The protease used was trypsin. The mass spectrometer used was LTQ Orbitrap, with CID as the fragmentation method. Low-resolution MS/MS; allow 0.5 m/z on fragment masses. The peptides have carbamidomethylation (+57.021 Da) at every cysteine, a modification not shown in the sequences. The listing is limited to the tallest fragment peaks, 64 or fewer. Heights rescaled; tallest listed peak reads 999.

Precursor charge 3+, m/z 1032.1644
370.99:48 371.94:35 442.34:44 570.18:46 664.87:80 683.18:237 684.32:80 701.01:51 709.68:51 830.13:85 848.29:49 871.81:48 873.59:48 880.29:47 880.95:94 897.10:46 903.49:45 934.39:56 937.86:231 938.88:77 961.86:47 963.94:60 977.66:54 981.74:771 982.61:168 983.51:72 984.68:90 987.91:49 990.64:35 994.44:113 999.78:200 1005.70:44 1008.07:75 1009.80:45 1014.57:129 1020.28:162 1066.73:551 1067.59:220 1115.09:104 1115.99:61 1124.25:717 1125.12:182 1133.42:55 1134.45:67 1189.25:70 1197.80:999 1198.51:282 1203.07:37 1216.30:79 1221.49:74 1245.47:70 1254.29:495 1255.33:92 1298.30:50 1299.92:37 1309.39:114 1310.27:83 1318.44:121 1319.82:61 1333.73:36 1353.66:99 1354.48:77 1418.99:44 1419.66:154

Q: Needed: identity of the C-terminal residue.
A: The residue is arginine (R).

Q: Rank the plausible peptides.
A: EQMAQLFDGLSDTQSDGLTAEDVQALRR
ID confidence: firm, 99%

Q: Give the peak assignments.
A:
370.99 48 n/a
371.94 35 n/a
442.34 44 n/a
570.18 46 b5-H2O
664.87 80 y12^2
683.18 237 b6-H2O
684.32 80 n/a
701.01 51 n/a
709.68 51 n/a
830.13 85 y15^2
848.29 49 b7
871.81 48 n/a
873.59 48 n/a
880.29 47 n/a
880.95 94 y16^2
897.10 46 n/a
903.49 45 n/a
934.39 56 n/a
937.86 231 y17^2
938.88 77 n/a
961.86 47 n/a
963.94 60 n/a
977.66 54 n/a
981.74 771 y18^2
982.61 168 n/a
983.51 72 n/a
984.68 90 n/a
987.91 49 n/a
990.64 35 n/a
994.44 113 n/a
999.78 200 n/a
1005.70 44 n/a
1008.07 75 n/a
1009.80 45 n/a
1014.57 129 n/a
1020.28 162 b9
1066.73 551 y20^2
1067.59 220 n/a
1115.09 104 y21-H2O^2
1115.99 61 n/a
1124.25 717 y21^2
1125.12 182 n/a
1133.42 55 b10
1134.45 67 n/a
1189.25 70 n/a
1197.80 999 y22^2
1198.51 282 n/a
1203.07 37 n/a
1216.30 79 n/a
1221.49 74 n/a
1245.47 70 n/a
1254.29 495 y23^2
1255.33 92 n/a
1298.30 50 n/a
1299.92 37 n/a
1309.39 114 y24-H2O^2
1310.27 83 n/a
1318.44 121 y24^2
1319.82 61 n/a
1333.73 36 n/a
1353.66 99 y25^2
1354.48 77 n/a
1418.99 44 n/a
1419.66 154 b13-NH3 or y26^2

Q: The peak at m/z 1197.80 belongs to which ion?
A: m/z 1197.80 = y22^2; the last 22 residues (FDGLSDTQSDGLTAEDVQALRR), charge 2+.